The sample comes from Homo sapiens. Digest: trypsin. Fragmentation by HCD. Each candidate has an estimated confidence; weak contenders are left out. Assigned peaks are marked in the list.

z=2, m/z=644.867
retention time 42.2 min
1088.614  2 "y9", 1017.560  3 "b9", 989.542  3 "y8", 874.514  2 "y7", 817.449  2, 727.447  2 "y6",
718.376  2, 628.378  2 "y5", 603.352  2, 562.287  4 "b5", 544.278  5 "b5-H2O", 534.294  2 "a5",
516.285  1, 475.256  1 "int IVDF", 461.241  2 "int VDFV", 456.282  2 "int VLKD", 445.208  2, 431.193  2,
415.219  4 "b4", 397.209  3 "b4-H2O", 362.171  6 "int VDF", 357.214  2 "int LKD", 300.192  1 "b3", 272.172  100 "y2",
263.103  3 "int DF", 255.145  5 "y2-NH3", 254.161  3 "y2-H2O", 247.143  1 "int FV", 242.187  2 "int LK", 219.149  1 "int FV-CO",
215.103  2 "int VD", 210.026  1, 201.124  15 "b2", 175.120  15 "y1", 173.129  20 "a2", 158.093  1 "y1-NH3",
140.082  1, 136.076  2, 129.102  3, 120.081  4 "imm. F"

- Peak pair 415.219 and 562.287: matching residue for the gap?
  Measured gap 147.068 versus residue mass 147.068: a match to phenylalanine (F).

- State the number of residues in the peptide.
  The peptide has 11 residues.

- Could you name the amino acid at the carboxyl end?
  Arginine, written R.

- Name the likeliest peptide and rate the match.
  {"SIVDFVLKDPR": 0.99}

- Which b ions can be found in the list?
  b2, b3, b4, b5 and b9.

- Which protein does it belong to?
  Dynein axonemal heavy chain 7 (DNAH7, Q8WXX0), residues 221 to 231.